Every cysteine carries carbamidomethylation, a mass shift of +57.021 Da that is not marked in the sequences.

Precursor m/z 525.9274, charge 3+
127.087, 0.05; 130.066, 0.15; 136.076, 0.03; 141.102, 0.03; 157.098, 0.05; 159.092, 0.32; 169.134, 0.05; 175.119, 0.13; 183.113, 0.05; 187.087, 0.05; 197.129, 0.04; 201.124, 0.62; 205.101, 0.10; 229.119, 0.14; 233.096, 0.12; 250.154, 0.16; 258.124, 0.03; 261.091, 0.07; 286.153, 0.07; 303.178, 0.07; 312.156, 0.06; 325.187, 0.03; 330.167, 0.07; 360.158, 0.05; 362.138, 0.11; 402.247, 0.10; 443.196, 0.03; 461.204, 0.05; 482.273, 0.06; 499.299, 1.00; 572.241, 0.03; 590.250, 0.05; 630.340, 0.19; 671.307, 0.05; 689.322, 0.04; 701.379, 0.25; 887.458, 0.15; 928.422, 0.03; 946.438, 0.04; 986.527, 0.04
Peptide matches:
  DLTMEVWAMPVQR, 99%
Elemental formula: C69H110N18O20S2
Error: +1.2 ppm
Explained intensity: 92%
Bonds covered: 11 of 12
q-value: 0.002
Protein match: Extracellular solute-binding protein, family 5 (Pden_1671, A1B2M4)
Organism: Paracoccus denitrificans
Marked peaks:
127.087, 0.05 n/a; 130.066, 0.15 n/a; 136.076, 0.03 n/a; 141.102, 0.03 n/a; 157.098, 0.05 n/a; 159.092, 0.32 immonium W; 169.134, 0.05 int. PV-CO; 175.119, 0.13 y1; 183.113, 0.05 n/a; 187.087, 0.05 n/a; 197.129, 0.04 int. PV; 201.124, 0.62 a2; 205.101, 0.10 int. TM-CO; 229.119, 0.14 b2; 233.096, 0.12 int. TM; 250.154, 0.16 y4²⁺; 258.124, 0.03 int. WA; 261.091, 0.07 int. ME; 286.153, 0.07 y2-NH3; 303.178, 0.07 y2; 312.156, 0.06 b3-H2O; 325.187, 0.03 int. PVQ; 330.167, 0.07 b3; 360.158, 0.05 int. MEV; 362.138, 0.11 int. TME; 402.247, 0.10 y3; 443.196, 0.03 b4-H2O; 461.204, 0.05 b4; 482.273, 0.06 y4-NH3; 499.299, 1.00 y4; 572.241, 0.03 b5-H2O; 590.250, 0.05 b5; 630.340, 0.19 y5; 671.307, 0.05 b6-H2O; 689.322, 0.04 b6; 701.379, 0.25 y6; 887.458, 0.15 y7; 928.422, 0.03 b8-H2O; 946.438, 0.04 b8; 986.527, 0.04 y8

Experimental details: The material is from Paracoccus denitrificans PD1222. Experimental condition: strain: PD1222; material: cells; time: mid-exponential phase; extract: SDS lysate, tryptic peptides (SP3). Digestion protease: trypsin. Mass spectrometer: Q Exactive.